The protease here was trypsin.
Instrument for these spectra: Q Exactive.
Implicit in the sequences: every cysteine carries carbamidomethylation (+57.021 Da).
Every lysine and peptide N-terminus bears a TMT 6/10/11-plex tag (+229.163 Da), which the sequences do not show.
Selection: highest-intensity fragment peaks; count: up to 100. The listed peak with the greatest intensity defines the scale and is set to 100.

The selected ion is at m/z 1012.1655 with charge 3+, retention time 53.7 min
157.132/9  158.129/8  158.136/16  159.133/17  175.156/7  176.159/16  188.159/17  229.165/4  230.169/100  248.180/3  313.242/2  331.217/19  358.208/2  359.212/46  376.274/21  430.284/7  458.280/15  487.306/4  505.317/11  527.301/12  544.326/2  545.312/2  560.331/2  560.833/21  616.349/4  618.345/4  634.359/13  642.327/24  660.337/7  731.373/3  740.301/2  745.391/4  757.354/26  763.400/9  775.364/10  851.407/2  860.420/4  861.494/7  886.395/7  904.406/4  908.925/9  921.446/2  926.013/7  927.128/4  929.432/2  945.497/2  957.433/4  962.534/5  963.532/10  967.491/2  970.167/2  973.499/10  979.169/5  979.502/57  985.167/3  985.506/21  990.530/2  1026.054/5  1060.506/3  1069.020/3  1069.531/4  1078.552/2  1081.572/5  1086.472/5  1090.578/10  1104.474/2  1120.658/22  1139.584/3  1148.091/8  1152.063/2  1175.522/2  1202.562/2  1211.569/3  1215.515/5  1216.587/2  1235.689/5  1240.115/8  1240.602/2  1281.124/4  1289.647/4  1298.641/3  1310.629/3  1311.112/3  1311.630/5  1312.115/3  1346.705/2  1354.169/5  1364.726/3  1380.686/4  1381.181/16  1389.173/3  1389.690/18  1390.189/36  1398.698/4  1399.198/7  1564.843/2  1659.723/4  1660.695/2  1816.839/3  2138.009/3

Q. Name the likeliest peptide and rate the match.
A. EVS(+79.97)DDEAEEKEDKEEEK
Estimated confidence: high, 99%
Not ruled out: n/a

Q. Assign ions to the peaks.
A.
230.169: tag ion
979.502: precursor-98(3+)
359.212: b1
757.354: b5-98
642.327: b4-98
1120.658: y5
560.833: y5(2+)
376.274: y1
331.217: a1
458.280: b2
634.359: y3
527.301: b3-98
505.317: y2
1090.578: y12(2+)
908.925: b12-98(2+)
763.400: y4
1148.091: y13(2+)
1240.115: y15-98(2+)
886.395: b6-98
430.284: a2
926.013: y9(2+)
861.494: y8(2+)
1081.572: y12-18(2+)
1026.054: y11(2+)
1086.472: b8-98
1235.689: y6
1215.515: b9-98
618.345: y6(2+)
1289.647: y16-98(2+)
487.306: y2-18
745.391: y4-18
957.433: b7-98
616.349: y3-18
1281.124: b16-98(2+)
1364.726: y7
1139.584: y13-17(2+)
1816.839: b12-98
731.373: EKED internal
851.407: b11-98(2+)
1216.587: b15-98(2+)
990.530: y10(2+)
740.301: b4
1346.705: y7-18

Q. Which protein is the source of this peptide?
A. Heat shock protein HSP 90-alpha (HSP90AA1, P07900), residues 229 to 245.

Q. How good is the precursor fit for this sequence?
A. Referenced to the computed m/z of 1012.1648, the error is +0.7 ppm.

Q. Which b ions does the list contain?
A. b1, b2 and b4.